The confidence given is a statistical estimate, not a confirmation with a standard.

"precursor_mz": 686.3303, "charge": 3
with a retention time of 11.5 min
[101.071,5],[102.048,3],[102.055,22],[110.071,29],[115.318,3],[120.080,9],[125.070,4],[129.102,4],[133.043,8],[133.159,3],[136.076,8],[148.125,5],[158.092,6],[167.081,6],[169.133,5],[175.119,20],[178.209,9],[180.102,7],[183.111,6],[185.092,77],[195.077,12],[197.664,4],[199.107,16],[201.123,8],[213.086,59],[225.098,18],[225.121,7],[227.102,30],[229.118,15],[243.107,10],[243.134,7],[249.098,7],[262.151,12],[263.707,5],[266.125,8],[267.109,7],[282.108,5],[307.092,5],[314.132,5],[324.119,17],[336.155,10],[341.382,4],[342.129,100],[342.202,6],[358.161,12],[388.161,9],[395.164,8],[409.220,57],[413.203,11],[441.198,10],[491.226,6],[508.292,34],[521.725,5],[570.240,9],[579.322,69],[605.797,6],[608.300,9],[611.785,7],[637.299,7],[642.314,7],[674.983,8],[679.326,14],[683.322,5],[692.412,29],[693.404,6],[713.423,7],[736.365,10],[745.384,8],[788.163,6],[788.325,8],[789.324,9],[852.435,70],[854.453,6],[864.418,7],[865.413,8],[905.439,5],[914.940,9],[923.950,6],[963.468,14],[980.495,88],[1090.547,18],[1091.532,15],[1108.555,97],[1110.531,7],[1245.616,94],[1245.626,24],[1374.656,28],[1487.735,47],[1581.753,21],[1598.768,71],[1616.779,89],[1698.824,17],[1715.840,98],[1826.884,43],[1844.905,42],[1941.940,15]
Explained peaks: 101.071 (imm Q); 102.055 (imm E); 110.071 (imm H); 120.080 (imm F); 133.043 (imm C(cam)); 158.092 (y1-NH3); 175.119 (y1); 185.092 (a2); 195.077 (b2-H2O); 199.107 (internal-PE-CO); 201.123 (internal-EV-CO); 213.086 (b2); 225.121 (internal-EL-H2O); 227.102 (internal-PE); 229.118 (internal-EV); 243.134 (internal-EL); 249.098 (internal-EH-H2O); 262.151 (y2); 266.125 (internal-HQ); 267.109 (internal-EH); 314.132 (a3); 324.119 (b3-H2O); 342.129 (b3); 342.202 (internal-VEL); 358.161 (internal-EVE); 395.164 (internal-EHQ); 409.220 (y3); 413.203 (a4); 441.198 (b4); 508.292 (y4); 570.240 (b5); 579.322 (y5); 679.326 (y11-NH3++); 683.322 (b6); 692.412 (y6); 852.435 (y7); 963.468 (y8-NH3); 980.495 (y8); 1090.547 (y9-H2O); 1091.532 (y9-NH3); 1108.555 (y9); 1245.616 (y10); 1374.656 (y11); 1487.735 (y12); 1598.768 (y13-H2O); 1616.779 (y13); 1698.824 (y14-NH3); 1715.840 (y14); 1826.884 (y15-H2O); 1844.905 (y15); 1941.940 (y16)
Best candidate: DPEVELEHQQC(cam)LAVFSR, 0.99
Precursor error: +0.3 ppm; Bond coverage: 16 of 16; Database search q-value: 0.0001; Residues whose order the peaks leave open: none

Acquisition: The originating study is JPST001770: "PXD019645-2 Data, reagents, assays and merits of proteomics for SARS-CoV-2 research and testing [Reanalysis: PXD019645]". Protein cleavage by trypsin. Analysis was carried out on Orbitrap Fusion Lumos.